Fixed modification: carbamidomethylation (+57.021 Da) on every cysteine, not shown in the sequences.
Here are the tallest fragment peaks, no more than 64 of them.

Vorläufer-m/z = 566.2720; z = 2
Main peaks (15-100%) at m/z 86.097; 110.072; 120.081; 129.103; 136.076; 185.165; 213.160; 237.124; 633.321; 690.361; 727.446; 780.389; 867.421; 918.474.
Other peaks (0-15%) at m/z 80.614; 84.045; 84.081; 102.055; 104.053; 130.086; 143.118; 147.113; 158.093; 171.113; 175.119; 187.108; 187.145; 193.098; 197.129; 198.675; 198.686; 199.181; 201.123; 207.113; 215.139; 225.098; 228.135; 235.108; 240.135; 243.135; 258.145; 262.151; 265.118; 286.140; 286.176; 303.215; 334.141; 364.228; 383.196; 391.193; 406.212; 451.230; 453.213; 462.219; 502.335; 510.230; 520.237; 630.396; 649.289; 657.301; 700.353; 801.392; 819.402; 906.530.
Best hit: TYSFIEESR, 99%
Elemental formula: C50H74N12O18; Precursor mass error: +4.5 ppm; Matched intensity: 56%; Bond coverage: 7 of 8; Source protein: Phosphotransferase (FUT82_16225, A0A0B7GZH8); Protein positions: 115-123; Order taken from the database: T1-Y2
Fragment assignments: 175.119 -> y1, 262.151 -> y2, 391.193 -> y3, 520.237 -> y4, 633.321 -> y5, 780.389 -> y6, 867.421 -> y7, 265.118 -> b2, 158.093 -> y1-NH3, 334.141 -> b3-H2O, 237.124 -> a2, 207.113 -> int. SF-CO, 215.139 -> int. IE-CO, 235.108 -> int. SF, 243.135 -> int. IE, 84.045 -> immonium E-H2O, 86.097 -> immonium L/I, 102.055 -> immonium E, 120.081 -> immonium F, 136.076 -> immonium Y

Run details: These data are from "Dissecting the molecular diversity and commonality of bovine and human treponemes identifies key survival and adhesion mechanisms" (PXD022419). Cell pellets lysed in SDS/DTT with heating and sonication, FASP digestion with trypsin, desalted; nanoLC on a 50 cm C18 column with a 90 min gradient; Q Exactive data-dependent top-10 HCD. Recorded for this sample: organism: Treponema phagedenis; material: cell pellet. Enzyme: trypsin. Mass spectrometer: Q Exactive.